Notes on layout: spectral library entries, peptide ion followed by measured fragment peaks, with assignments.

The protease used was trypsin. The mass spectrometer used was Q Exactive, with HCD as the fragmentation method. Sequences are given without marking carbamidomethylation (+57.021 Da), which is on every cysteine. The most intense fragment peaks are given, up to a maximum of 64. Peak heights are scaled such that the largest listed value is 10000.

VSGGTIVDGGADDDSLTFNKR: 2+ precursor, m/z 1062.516
175.119, 2827 y1
285.119, 1471
384.187, 2329 b5-H2O
398.203, 2244
402.197, 1308 b5
416.215, 1717
417.259, 1411 y3
428.251, 1290
439.103, 1255
457.112, 1475
469.276, 855
487.287, 1389 a6
497.272, 5214 b6-H2O
515.282, 3849 b6
564.325, 1309 y4
596.342, 1612 b7-H2O
614.354, 1360 b7
665.375, 1888 y5
673.328, 982
698.329, 1324 y13++
711.364, 1059 b8-H2O
729.377, 3370 b8
729.832, 820
730.357, 794
755.844, 880 y14++
787.381, 819
801.407, 772
805.370, 2008 y15++
818.404, 819
820.365, 947
835.426, 890
861.921, 1181 y16++
865.490, 2691 y7
940.952, 777 y18++
969.464, 3361 y19++
980.512, 2391 y8
983.499, 804
990.962, 780
1009.504, 852
1012.980, 2273 y20++
1023.505, 2495
1026.521, 774
1029.484, 1052 b12
1040.506, 941
1044.499, 1619
1053.510, 5218 parent-H2O++
1054.487, 1885
1095.537, 2004 y9
1100.591, 809
1122.581, 844
1210.568, 1767 y10
1242.516, 1363
1281.607, 1527 y11
1314.704, 1603
1338.624, 2004 y12
1384.737, 1518
1395.648, 10000 y13
1492.684, 778
1508.756, 818
1510.676, 9099 y14
1521.682, 1127
1591.721, 957 y15-H2O
1609.745, 6362 y15
1722.824, 982 y16
Confidence: very high, 99%

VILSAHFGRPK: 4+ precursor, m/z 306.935
86.097, 10000 L/I immonium
96.772, 323
96.779, 159
110.072, 2505 H immonium
120.081, 687 F immonium
129.102, 381 y1-H2O
131.081, 395 int SA-CO
138.066, 208
147.112, 201 y1
159.076, 110 int SA
173.128, 244 int LS-CO
181.109, 116 int AH-CO
185.165, 2272 a2
187.086, 113
199.180, 822
201.123, 102 int LS
209.104, 535 int AH
213.159, 307 b2
244.165, 461 y2
257.138, 197 int HF-CO
258.123, 124
278.124, 497 int SAH-H2O
285.135, 232 int HF
296.135, 1024 int SAH
329.193, 217
357.249, 282
361.198, 235 int FGR
362.207, 115
371.211, 3740 y6++
381.224, 186
386.199, 387
389.210, 196
406.729, 893 y7++
409.219, 275 int LSAH
415.210, 223
441.241, 219 y8-H2O++
442.739, 236
450.245, 3667 y8++
457.287, 1437 y4
476.261, 335
497.784, 256 y9-H2O++
498.269, 101 y9-NH3++
501.302, 363
506.786, 1504 y9++
587.326, 194 y5-NH3
604.356, 3174 y5
741.414, 579 y6
Confidence: very high, 99%

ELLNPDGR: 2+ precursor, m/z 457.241
70.066, 5557 P immonium
72.081, 2247
74.061, 657
75.056, 461
84.045, 1857 E-H2O immonium
84.081, 1223
86.097, 10000 L/I immonium
86.102, 247
87.056, 469 N immonium
96.772, 736
96.779, 424
98.097, 648
101.071, 875
102.055, 240 a1
110.071, 1000
120.081, 1353
129.066, 413
129.102, 1689
130.086, 523
136.075, 1622
141.102, 537
143.118, 5635
147.112, 1248
157.133, 468
171.076, 753
175.119, 1631 y1
183.112, 735
185.092, 450
185.165, 870
197.128, 994
199.180, 596
200.139, 1843
201.123, 405
213.087, 712
213.160, 497
215.138, 2408 a2
225.123, 482 b2-H2O
228.134, 1782
232.141, 2236 y2
243.133, 1140 b2
248.160, 540
254.149, 359
328.671, 536
331.208, 546
352.181, 380
381.185, 236
400.210, 478
407.228, 417
444.219, 2905 y4
480.255, 237
482.262, 765
558.260, 1255 y5
558.335, 528
559.278, 1783
588.344, 565
595.343, 419
599.330, 516
660.331, 241
671.347, 1074 y6
673.397, 229
687.396, 1368
703.361, 1115
744.398, 2281
756.393, 410
Confidence: very high, 99%

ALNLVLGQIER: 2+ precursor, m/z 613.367
86.097, 10000 L/I immonium
87.056, 1030 N immonium
96.774, 706
101.071, 1106 Q immonium
102.055, 630 E immonium
120.081, 3198
129.102, 1394
130.065, 576
136.076, 1429
141.102, 2651
143.118, 1816 int LG-CO
147.113, 750
155.082, 513
157.133, 3433 a2
159.092, 958
159.112, 531
169.133, 647
171.113, 605 int LG
173.128, 864
175.119, 2949 y1
183.113, 685
185.128, 2742 b2
185.164, 981 int LV-CO
187.087, 960
187.107, 592
197.128, 714
200.102, 555
200.139, 1908 int LN-CO
201.123, 942
213.159, 632 int LV
215.139, 525
228.134, 2144 int LN
235.107, 739
242.150, 615 int QI
254.150, 679
256.201, 921
268.163, 511
272.176, 2307
284.196, 584
288.203, 739
299.171, 5835 b3
327.203, 1074 int NLV
371.206, 499
384.260, 966 a4
398.242, 760 int VLGQ
412.255, 2441 b4
454.245, 810
466.303, 986
472.262, 515
494.297, 606 b5-NH3
511.325, 1283 b5
602.325, 6108 y5
642.356, 6104
676.381, 845
677.382, 1210
702.416, 658
715.409, 8921 y6
755.444, 934
814.478, 5342 y7
841.482, 533
856.488, 2141
927.530, 6436
928.548, 1066
1041.606, 1418 y9
Confidence: very high, 99%

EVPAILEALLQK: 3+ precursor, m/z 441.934
96.771, 583
96.778, 887
101.071, 471 Q immonium
102.055, 1765 a1
103.039, 871
120.081, 425
129.102, 882 y1-H2O
131.070, 342
141.102, 1223
147.112, 1080 y1
157.133, 727
169.097, 3662
183.113, 3013
185.128, 571
199.180, 493
201.086, 428
201.123, 3152 a2
209.102, 402
211.108, 672 b2-H2O
215.139, 561
225.124, 207
227.174, 486
229.118, 1152 b2
242.149, 1129
243.133, 679
254.186, 784
257.161, 1068 y2-H2O
258.144, 1633 y2-NH3
275.171, 1351 y2
281.131, 303
282.181, 2659 int PAI
308.159, 977 b3-H2O
313.185, 400
314.171, 567 int LEA
335.237, 874
353.247, 5020
353.291, 222
367.270, 221
370.245, 616 y3-H2O
371.258, 10000
379.197, 1114 b4-H2O
388.255, 3069 y3
389.268, 3508
395.267, 661 int PAIL
397.208, 1018 b4
407.278, 506
411.223, 989
424.220, 440
427.254, 226 int AILE
464.285, 392
482.299, 225 a5
492.280, 567 b5-H2O
501.339, 1384 y4
510.291, 1328 b5
524.306, 1133 int PAILE
548.842, 428
572.375, 2415 y5
595.343, 668 int PAILEA
623.376, 427 b6
683.403, 602 y6-H2O
701.417, 2363 y6
814.504, 908 y7
927.578, 668 y8
998.616, 235 y9
Confidence: very high, 99%